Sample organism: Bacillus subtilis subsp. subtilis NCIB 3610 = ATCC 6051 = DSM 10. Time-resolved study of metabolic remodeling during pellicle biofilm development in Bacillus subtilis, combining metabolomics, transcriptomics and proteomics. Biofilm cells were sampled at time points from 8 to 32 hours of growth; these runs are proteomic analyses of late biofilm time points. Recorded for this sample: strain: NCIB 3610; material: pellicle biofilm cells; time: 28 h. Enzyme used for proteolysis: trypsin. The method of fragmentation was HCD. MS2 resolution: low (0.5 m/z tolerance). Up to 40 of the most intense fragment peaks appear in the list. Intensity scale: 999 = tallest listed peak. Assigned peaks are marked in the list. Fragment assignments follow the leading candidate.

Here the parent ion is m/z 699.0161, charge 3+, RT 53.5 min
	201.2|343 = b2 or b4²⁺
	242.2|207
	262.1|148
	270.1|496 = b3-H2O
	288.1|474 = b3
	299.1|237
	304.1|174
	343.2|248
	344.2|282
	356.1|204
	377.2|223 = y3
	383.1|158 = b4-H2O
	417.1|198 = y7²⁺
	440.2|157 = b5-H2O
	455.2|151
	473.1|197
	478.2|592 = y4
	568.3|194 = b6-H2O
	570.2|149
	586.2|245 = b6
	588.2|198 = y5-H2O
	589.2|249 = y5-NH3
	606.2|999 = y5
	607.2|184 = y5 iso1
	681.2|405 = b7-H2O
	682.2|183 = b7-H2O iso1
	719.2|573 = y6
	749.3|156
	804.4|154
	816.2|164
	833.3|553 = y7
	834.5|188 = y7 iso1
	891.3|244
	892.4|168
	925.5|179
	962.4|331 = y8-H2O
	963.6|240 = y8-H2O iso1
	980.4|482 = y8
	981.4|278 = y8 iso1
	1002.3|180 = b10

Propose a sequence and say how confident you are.
1. AESIGQLSTDIFNIQTSDR (prob. 99%)

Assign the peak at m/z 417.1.
The m/z 417.1 peak is y7²⁺, meaning the last 7 residues (NIQTSDR), charge 2+.

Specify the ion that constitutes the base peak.
The ion y5 accounts for m/z 606.2: the last 5 residues (QTSDR), charge 1+.